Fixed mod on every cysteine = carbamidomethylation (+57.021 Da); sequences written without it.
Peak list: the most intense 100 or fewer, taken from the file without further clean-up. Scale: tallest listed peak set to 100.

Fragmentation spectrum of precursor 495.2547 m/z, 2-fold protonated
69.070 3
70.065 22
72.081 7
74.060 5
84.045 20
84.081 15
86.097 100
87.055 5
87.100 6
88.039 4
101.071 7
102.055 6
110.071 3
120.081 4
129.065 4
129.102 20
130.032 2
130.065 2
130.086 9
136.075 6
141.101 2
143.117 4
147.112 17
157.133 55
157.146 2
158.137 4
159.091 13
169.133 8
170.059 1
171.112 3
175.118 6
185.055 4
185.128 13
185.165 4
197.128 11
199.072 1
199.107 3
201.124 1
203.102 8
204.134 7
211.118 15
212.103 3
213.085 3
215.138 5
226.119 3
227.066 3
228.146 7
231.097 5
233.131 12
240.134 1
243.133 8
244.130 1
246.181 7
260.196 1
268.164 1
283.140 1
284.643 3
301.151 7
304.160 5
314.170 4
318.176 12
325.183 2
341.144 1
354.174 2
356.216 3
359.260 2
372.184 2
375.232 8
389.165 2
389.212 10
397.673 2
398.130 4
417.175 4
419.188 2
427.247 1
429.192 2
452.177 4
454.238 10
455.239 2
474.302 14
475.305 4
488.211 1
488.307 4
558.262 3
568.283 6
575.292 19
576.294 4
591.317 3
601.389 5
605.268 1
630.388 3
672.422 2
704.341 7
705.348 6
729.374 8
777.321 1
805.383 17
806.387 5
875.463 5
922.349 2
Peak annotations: {"147.112": "y_1 +K", "204.134": "y_2 +G", "318.176": "y_3 +N", "389.212": "y_4 +A", "575.292": "y_5 +W", "704.341": "y_6 +E", "805.383": "y_7 +T", "185.128": "b_2 +AI", "129.102": "y_1-H2O", "130.086": "y_1-NH3", "301.151": "y_3-NH3", "372.184": "y_4-NH3", "558.262": "y_5-NH3", "268.164": "b_3-H2O", "157.133": "a_2", "197.128": "internal IT-H2O", "203.102": "internal TE-CO", "213.085": "internal TE-H2O", "215.138": "internal IT", "231.097": "internal TE", "417.175": "internal TEW", "488.211": "internal TEWA", "74.060": "immonium T", "84.045": "immonium E-H2O", "84.081": "immonium K-NH3", "86.097": "immonium L/I", "87.055": "immonium N", "102.055": "immonium E", "159.091": "immonium W", "87.100": "immonium L/I isotope", "158.137": "a_2 isotope", "576.294": "y_5 isotope", "705.348": "y_6 isotope", "806.387": "y_7 isotope"}
Best match: AITEWANGK [99%]
Mods: none
Molecular formula: C44H68N12O14
Explained intensity: 60%
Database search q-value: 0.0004
From protein: PLS3 (MEDL_23495, A0A8S3RSA0)
Protein's organism: Mytilus edulis
Observed mass: 988.495 Da

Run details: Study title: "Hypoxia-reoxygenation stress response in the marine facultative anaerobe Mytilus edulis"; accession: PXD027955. The origin of the sample is Mytilus edulis. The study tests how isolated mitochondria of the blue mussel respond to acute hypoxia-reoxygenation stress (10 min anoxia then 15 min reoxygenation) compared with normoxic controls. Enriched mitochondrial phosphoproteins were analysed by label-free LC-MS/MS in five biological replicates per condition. Digestive gland mitochondria; Pro-Q Diamond phosphoprotein enrichment; short SDS-PAGE, in-gel reduction, alkylation, trypsin digestion, StageTip cleanup; nano-LC reversed phase ESI-MS/MS on Q Exactive Plus, label-free. Sample details: material: digestive gland mitochondria; extract: phosphoprotein enrichment; treatment: hypoxia-reoxygenation (10 min anoxia, 15 min reoxygenation). The digestion used trypsin.